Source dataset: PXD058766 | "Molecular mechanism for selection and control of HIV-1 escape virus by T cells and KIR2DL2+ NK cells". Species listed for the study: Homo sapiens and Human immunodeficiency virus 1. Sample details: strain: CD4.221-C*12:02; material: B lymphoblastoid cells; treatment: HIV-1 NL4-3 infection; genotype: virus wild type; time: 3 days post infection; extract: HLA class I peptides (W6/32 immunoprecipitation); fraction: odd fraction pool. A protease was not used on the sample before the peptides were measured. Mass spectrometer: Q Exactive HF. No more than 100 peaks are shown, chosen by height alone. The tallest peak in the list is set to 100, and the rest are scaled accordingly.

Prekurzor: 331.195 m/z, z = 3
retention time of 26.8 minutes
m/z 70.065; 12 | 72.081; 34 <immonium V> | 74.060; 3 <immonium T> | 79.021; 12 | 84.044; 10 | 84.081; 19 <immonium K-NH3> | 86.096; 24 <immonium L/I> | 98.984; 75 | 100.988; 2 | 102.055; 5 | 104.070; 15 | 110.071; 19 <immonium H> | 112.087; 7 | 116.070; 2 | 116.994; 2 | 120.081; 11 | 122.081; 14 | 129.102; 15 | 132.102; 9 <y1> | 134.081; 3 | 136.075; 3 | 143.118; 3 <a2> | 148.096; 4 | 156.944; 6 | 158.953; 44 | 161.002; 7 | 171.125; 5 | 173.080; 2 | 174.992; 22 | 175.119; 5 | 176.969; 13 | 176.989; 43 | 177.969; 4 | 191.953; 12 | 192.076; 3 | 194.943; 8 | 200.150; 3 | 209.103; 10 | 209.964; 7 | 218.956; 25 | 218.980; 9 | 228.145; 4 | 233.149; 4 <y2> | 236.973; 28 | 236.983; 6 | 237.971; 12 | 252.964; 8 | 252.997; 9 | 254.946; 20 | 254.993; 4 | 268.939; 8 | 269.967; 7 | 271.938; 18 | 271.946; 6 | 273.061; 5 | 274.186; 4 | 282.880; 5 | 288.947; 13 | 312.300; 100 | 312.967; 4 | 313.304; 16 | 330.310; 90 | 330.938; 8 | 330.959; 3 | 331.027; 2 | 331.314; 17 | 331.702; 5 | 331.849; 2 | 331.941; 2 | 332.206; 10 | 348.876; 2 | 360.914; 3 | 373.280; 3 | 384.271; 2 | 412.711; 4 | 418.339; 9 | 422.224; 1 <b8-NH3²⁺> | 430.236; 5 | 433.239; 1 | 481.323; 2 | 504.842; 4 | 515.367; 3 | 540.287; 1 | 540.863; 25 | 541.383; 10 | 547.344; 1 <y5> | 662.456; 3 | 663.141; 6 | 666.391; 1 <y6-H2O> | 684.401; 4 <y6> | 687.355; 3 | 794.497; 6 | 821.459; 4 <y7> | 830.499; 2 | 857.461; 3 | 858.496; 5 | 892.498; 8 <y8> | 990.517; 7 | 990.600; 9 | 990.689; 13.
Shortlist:
  VAHHSKVTL, 0.90
Chemical formula: C44H74N14O12
Share of listed intensity explained: 12%